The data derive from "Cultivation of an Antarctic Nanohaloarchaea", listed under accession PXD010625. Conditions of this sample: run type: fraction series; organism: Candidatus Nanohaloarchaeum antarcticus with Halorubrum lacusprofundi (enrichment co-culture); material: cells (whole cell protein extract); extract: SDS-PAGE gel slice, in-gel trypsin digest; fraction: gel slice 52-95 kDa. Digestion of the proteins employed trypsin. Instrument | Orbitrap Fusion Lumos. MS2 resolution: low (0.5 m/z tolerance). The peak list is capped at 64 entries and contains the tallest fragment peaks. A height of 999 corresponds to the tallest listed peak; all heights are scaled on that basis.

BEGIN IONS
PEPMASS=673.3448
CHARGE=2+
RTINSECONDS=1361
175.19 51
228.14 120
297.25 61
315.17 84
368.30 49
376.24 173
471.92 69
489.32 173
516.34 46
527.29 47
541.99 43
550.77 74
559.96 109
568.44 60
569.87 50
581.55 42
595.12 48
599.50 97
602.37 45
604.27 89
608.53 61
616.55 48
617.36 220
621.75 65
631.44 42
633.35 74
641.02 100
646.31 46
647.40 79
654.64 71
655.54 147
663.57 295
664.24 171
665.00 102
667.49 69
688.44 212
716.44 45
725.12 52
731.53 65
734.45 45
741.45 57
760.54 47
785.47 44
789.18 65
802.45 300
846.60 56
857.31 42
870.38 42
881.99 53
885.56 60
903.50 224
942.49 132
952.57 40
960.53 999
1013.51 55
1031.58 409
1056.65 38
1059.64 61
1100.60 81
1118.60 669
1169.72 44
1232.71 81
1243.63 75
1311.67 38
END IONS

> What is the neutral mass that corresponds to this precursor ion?
Evaluating 2 × (m/z − 1.00728) gives 1344.675 Da.

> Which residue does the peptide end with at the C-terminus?
R (arginine).

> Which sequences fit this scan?
LNSAGTNAQLGGSR (prob. 99%)

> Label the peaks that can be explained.
* 175.19 = y1
* 228.14 = b2
* 297.25 = b3-18
* 315.17 = b3
* 368.30 = b4-18
* 376.24 = y4
* 489.32 = y5
* 527.29 = b6-17
* 559.96 = y12^2+
* 617.36 = y6
* 664.24 = precursor-18^2+
* 688.44 = y7
* 785.47 = y8-17
* 802.45 = y8
* 857.31 = b9
* 885.56 = y9-18
* 903.50 = y9
* 942.49 = y10-18
* 952.57 = b10-18
* 960.53 = y10
* 1013.51 = y11-18
* 1031.58 = y11
* 1056.65 = a12
* 1100.60 = y12-18
* 1118.60 = y12
* 1232.71 = y13

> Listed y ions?
y1, y4, y5, y6, y7, y8, y9, y10, y11, y12 and y13.

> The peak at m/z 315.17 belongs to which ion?
The peak at m/z 315.17 comes from b3, that is, the first 3 residues (LNS), charge 1+.